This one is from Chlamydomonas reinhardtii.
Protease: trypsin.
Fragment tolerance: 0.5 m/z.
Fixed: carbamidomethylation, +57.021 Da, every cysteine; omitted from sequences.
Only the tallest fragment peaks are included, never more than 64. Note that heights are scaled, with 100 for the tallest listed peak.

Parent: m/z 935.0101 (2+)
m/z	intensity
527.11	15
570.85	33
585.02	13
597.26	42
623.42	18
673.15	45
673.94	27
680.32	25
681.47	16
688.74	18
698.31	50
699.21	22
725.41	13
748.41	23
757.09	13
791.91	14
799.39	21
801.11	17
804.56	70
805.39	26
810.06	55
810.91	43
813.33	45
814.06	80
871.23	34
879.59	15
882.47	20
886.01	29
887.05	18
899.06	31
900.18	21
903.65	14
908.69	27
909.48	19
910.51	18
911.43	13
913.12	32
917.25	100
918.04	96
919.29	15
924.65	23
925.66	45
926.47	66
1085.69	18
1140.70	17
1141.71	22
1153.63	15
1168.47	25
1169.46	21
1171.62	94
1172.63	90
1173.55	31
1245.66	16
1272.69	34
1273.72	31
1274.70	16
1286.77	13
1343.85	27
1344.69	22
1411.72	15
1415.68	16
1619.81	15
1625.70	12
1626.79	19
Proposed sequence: LHGFAATPHTQLHTLPK [very strong, 99%]
Modifications: none; Theoretical neutral mass: 1868.0057 Da; Precursor mass error: -0.0 ppm; Intensity explained: 26%; Bonds covered: 7 of 16; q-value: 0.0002; Protein match: Uncharacterized protein (CHLRE_16g661050v5, A8J8P4); Position in protein: 51-67; Taxon: Chlamydomonas reinhardtii; Residues whose order the peaks leave open: L1-H2, G3-A5, P8-H13, P16-K17
Fragment annotation: 1171.62 (y10), 1272.69 (y11 +T), 1343.85 (y12 +A), 810.06 (y15++ +GFA), 597.26 (b6), 698.31 (b7 +T), 1411.72 (b13), 757.09 (b14++ +T), 1625.70 (b15 +L), 1153.63 (y10-H2O), 680.32 (b7-H2O), 925.66 (precursor-H2O++), 699.21 (b7 13C), 1273.72 (y11 13C), 1344.69 (y12 13C)